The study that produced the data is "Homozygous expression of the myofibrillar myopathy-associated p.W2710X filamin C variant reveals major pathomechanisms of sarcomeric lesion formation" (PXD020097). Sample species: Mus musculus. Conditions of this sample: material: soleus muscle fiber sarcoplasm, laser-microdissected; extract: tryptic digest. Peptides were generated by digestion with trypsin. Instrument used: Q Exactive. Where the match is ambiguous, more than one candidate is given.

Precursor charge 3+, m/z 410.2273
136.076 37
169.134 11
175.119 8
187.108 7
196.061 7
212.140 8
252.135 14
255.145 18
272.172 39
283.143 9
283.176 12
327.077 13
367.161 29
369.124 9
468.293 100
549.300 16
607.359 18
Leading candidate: DPISPPGPPVPR
Match probability: 0.90
Elemental formula: C56H89N15O16; Explained intensity: 58%; Backbone bonds with an ion: 4 of 11; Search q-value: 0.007; Taxon: Mus musculus; Observed mass: 1227.660 Da
Annotated peaks: 175.119 = y1, 252.135 = PPG internal, 255.145 = y2-NH3, 272.172 = y2, 283.176 = y5++, 468.293 = y4, 549.300 = PISPPG internal